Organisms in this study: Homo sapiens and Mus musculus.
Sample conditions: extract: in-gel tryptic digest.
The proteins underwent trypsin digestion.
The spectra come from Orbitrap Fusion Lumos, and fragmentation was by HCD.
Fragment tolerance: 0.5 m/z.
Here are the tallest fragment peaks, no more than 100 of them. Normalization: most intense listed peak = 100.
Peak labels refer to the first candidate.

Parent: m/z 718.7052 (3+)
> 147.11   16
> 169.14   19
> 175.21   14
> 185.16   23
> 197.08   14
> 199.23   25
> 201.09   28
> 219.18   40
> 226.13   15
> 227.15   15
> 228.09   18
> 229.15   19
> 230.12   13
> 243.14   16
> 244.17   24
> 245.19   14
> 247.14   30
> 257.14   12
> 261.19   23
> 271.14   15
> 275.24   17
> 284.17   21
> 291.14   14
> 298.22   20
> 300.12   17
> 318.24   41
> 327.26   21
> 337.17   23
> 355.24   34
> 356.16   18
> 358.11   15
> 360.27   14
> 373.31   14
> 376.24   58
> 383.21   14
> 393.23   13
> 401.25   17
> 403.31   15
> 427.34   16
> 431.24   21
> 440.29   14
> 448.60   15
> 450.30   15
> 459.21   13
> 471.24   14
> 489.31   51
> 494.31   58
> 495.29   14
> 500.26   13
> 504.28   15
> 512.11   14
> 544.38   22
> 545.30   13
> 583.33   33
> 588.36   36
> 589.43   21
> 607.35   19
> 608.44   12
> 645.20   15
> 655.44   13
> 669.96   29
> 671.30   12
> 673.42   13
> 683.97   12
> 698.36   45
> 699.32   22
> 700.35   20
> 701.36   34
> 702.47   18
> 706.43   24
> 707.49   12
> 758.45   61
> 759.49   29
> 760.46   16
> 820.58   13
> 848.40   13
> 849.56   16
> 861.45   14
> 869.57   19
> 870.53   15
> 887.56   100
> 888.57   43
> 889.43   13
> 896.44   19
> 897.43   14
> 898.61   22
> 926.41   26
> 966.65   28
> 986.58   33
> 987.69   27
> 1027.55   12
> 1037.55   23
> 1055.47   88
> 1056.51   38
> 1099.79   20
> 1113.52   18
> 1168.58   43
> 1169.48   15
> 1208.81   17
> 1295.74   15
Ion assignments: 147.11 is y1+, 275.24 is y2+, 376.24 is y3+, 489.31 is y4+, 588.36 is y5+, 701.36 is y6+, 758.45 is y7+, 887.56 is y8+, 986.58 is y9+, 1099.79 is y10+, 197.08 is b2+, 355.24 is b4+, 583.33 is b6+, 698.36 is b7+, 926.41 is b8+, 1055.47 is b9+, 1168.58 is b10+, 257.14 is y2-H2O+, 869.57 is y8-H2O+, 337.17 is b4-H2O+, 450.30 is b5-H2O+, 169.14 is a2+, 226.13 is a3+, 327.26 is a4+, 440.29 is a5+, 699.32 is b7+ 13C, 702.47 is y6+ 13C, 759.49 is y7+ 13C, 888.57 is y8+ 13C, 1056.51 is b9+ 13C, 1169.48 is b10+ 13C
Best candidate: (+26.02)-LGGTIDDC(+125.05)ELVEGLVLTQK
Chance of being right: 70%